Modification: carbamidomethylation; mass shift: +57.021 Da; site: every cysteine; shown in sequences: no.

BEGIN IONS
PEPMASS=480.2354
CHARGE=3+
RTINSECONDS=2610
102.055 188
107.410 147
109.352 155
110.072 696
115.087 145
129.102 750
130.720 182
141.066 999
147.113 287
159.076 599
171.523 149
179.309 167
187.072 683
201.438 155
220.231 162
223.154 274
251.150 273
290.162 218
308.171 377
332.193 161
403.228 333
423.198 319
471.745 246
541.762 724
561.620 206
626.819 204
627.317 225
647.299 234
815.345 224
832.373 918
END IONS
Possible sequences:
- ADGIHIGQEDANAK [99%]
Modifications: none | Molecular formula: C59H95N19O23 | Backbone bonds with an ion: 7 of 13 | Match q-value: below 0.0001 | From protein: Thiamine-phosphate synthase (thiE, P39594) | Location: 90-103 | Protein's organism: Bacillus subtilis | Neutral mass: 1437.684 Da | Order not fixed by the main ion series: A1-D2, G3-I4, H5-I6, G7-Q8, E9-D10, N12-A13
What each peak is:
ion	m/z
y1	147.113
y3	332.193
y4	403.228
y6	647.299
y8	832.373
y10^2	541.762
y12^2	626.819
b2	187.072
y1-H2O	129.102
y8-NH3	815.345
a2	159.076
int(IH-CO)	223.154
int(IH)	251.150
int(GIH)	308.171
int(DGIH)	423.198
imm. E	102.055
imm. H	110.072
y12^2 13C	627.317

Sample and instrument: The study's record names Escherichia coli and Bacillus subtilis subsp. subtilis 6051-HGW. Experimental condition: strain: ATCC 6051; material: cells; medium: Bacillus minimal medium with glucose; treatment: glucose-2-13C labeling; dose: 0% 13C2 glucose (natural abundance). Protease used: trypsin. Instrument and fragmentation method: Q Exactive Plus, HCD.